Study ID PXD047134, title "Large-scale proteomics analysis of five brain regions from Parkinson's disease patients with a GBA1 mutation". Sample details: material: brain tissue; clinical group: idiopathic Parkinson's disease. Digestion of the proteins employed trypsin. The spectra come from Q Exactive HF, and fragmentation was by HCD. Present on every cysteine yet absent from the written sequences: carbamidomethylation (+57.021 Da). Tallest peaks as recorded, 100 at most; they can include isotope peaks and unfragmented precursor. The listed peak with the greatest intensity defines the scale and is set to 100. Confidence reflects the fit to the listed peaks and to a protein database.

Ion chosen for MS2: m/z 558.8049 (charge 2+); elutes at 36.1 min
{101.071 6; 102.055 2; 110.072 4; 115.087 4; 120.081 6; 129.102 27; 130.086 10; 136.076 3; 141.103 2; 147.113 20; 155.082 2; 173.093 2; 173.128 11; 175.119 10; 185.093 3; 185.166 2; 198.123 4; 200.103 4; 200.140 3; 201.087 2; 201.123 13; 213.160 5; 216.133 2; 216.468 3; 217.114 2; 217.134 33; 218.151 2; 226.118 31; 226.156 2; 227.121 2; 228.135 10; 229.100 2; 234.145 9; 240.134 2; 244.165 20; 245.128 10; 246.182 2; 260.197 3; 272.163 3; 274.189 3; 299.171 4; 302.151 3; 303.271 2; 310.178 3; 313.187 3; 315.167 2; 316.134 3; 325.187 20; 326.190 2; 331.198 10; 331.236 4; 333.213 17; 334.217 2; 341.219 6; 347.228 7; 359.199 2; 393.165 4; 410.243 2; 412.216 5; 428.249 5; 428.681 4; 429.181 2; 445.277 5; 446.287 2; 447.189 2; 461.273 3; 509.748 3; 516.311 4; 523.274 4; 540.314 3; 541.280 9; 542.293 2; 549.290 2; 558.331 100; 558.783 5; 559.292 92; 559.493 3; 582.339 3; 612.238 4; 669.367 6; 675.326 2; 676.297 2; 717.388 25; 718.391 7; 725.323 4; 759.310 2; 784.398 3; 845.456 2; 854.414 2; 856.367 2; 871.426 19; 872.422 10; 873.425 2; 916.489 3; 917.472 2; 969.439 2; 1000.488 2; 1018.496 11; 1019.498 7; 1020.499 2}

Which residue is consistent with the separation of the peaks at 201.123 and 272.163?
Difference 71.040, in line with alanine (A) (residue mass 71.037).

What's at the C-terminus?
Arginine, R.

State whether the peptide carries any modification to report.
No modifications to list.

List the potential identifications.
SLAQPATTTAR, 0.99

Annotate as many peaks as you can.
{"101.071": "imm. Q", "173.128": "a2", "175.119": "y1", "201.123": "b2", "244.165": "a3", "272.163": "b3", "359.199": "y7++", "549.290": "y5", "669.367": "b7", "717.388": "y7", "718.391": "y7 iso1", "845.456": "y8", "854.414": "b9-NH3", "916.489": "y9"}

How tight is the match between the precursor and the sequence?
Computed m/z 558.8040, giving +1.6 ppm error.

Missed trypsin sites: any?
No missed cleavages.